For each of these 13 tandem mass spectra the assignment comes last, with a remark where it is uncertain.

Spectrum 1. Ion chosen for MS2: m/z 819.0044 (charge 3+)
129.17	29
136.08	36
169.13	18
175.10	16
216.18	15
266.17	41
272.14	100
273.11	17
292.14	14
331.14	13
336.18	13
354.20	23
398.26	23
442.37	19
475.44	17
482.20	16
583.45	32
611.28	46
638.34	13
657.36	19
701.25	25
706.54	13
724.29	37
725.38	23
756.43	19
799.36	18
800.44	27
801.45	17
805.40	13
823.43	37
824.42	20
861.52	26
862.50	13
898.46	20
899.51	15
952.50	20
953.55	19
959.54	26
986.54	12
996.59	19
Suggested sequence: TDHGAEIVY(+79.97)KS(+79.97)PVVSGDTS(+79.97)PR
Certainty: 90%
Not ruled out: TDHGAEIVY(+79.97)KS(+79.97)PVVSGDT(+79.97)SPR (prob. 5%)
Fragment ions (first sequence): y1 = 175.10 | y2 = 272.14 | b3-H2O = 336.18 | b3 = 354.20 | y4-H3PO4 = 442.37 | b5 = 482.20 | b6 = 611.28 | y5-NH3 = 638.34 | b7 = 724.29 | y7 = 799.36 | y8-H3PO4 = 800.44 | y8-H3PO4 isotope = 801.45 | b8-H2O = 805.40 | b8 = 823.43 | b8 isotope = 824.42 | y8 = 898.46 | y10-H3PO4 = 996.59

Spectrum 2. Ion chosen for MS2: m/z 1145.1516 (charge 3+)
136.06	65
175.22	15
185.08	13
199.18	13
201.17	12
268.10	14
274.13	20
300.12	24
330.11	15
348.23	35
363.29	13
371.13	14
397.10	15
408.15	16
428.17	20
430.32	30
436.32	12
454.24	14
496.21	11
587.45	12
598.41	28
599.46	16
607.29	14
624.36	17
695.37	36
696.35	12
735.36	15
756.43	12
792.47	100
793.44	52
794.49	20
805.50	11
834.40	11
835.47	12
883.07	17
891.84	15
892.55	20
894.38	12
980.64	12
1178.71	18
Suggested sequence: unknown

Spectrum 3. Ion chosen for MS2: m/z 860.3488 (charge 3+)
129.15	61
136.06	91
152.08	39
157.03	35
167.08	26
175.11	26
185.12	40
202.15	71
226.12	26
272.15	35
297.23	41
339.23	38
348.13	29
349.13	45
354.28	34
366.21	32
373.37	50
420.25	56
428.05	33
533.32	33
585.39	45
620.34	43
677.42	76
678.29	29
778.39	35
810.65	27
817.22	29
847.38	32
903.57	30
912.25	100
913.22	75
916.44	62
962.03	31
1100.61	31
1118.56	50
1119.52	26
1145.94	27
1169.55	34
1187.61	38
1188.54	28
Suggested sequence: unknown

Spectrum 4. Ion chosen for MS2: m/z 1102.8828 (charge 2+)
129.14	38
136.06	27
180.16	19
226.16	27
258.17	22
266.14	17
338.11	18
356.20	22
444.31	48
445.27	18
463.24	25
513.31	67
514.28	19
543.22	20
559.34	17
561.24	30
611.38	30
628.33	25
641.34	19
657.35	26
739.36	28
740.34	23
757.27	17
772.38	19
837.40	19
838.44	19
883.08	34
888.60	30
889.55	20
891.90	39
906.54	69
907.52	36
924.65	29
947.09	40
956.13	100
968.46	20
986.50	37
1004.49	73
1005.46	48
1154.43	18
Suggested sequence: not identified

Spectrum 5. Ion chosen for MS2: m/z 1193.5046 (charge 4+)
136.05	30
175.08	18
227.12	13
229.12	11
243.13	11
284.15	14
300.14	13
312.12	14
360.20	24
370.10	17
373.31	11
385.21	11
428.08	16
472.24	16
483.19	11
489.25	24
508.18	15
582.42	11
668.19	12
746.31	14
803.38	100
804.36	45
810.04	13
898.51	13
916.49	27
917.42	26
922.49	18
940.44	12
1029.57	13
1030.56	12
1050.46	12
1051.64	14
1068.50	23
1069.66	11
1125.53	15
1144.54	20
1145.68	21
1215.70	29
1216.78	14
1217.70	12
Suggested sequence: no reliable match

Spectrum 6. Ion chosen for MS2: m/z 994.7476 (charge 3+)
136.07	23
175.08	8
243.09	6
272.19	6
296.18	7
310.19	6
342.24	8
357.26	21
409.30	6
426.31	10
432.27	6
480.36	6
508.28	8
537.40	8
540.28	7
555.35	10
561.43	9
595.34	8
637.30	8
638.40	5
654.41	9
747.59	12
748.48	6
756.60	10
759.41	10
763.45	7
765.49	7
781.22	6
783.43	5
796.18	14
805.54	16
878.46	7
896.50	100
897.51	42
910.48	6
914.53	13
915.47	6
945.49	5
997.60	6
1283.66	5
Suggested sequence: none found

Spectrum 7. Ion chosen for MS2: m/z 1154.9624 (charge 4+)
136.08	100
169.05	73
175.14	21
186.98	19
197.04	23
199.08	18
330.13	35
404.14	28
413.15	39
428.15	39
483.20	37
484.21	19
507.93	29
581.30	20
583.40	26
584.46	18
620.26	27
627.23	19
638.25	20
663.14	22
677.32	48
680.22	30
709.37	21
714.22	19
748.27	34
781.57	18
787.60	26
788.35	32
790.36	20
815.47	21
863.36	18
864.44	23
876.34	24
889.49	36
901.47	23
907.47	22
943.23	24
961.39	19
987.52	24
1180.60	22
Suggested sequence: not identified

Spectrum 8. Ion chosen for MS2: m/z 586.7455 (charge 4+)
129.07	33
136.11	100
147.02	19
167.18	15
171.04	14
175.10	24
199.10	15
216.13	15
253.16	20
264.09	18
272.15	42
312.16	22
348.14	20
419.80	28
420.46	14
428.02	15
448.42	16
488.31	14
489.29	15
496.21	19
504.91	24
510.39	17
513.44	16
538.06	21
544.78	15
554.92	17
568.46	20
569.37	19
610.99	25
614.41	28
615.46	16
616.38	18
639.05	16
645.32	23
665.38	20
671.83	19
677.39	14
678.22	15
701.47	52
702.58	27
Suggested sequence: TNS(+79.97)SDSERS(+79.97)PDLGHSTQIPR
Certainty: 35%
Not ruled out: TNSS(+79.97)DSERS(+79.97)PDLGHSTQIPR (prob. 35%); TNSSDS(+79.97)ERS(+79.97)PDLGHSTQIPR (prob. 5%); TNS(+79.97)SDS(+79.97)ERSPDLGHSTQIPR (prob. 5%); something unlisted (prob. 20%)
Fragment ions (first sequence): y1 = 175.10 | b2-NH3 = 199.10 | b2 = 216.13 | y2 = 272.15 | y8++ = 448.42 | y9++ = 504.91 | y4 = 513.44 | y5 = 614.41 | y6 = 701.47 | y6 isotope = 702.58

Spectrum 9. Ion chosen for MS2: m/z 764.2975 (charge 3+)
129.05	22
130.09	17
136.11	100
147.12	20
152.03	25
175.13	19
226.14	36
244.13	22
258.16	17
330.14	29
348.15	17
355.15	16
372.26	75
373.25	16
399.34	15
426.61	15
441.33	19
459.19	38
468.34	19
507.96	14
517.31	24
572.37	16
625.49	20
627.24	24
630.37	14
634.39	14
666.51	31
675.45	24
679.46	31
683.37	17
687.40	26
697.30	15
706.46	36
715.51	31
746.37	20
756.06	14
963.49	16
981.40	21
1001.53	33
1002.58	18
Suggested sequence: SESHGES(+79.97)SS(+79.97)ELGEQDLSPQK
Certainty: 25%
Not ruled out: SESHGESS(+79.97)S(+79.97)ELGEQDLSPQK (prob. 25%); SESHGES(+79.97)S(+79.97)SELGEQDLSPQK (prob. 20%); SES(+79.97)HGESS(+79.97)SELGEQDLSPQK (prob. 5%); something unlisted (prob. 25%)
Fragment ions (first sequence): y1 = 147.12 | y2-NH3 = 258.16 | y3-NH3 = 355.15 | y3 = 372.26 | y3 isotope = 373.25 | y4 = 459.19 | y5 = 572.37 | b12-H3PO4++ = 625.49 | b6 = 627.24 | y6 = 687.40 | y9 = 1001.53 | y9 isotope = 1002.58

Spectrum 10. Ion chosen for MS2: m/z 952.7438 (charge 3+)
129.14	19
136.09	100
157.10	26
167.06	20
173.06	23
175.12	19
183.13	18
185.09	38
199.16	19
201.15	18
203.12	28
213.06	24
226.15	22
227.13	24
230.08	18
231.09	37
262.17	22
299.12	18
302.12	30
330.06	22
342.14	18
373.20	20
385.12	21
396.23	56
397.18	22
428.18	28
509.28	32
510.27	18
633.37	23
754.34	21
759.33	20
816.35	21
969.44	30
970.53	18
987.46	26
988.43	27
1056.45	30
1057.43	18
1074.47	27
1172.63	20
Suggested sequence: not identified

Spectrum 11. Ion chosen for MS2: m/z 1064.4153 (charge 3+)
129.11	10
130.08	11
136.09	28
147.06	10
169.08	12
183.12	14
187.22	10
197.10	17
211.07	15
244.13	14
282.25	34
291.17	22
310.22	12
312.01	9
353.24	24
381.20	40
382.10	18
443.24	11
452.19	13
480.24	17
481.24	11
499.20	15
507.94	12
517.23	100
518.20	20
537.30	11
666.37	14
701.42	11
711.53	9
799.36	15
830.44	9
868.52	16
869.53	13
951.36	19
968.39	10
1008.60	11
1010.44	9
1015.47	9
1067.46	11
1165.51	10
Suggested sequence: unidentified

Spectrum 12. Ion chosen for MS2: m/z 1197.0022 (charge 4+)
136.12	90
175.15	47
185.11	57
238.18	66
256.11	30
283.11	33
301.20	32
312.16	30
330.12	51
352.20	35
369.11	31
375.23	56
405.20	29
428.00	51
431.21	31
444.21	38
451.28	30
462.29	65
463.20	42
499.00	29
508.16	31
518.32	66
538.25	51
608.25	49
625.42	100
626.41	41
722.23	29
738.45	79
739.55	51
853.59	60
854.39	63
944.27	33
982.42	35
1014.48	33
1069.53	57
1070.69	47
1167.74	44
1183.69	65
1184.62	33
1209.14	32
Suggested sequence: unassigned

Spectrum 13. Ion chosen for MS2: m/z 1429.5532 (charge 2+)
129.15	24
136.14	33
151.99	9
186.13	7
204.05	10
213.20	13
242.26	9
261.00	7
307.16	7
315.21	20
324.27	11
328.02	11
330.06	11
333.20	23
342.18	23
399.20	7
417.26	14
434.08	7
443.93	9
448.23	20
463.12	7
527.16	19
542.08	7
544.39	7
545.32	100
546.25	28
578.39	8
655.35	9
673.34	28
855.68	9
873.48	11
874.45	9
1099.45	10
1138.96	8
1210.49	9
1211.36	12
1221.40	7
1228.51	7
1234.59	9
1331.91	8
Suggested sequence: unassigned

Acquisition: Source organism: Mus musculus. The spectra were recorded on Orbitrap Fusion Lumos. MS2 resolution: low (0.5 m/z tolerance).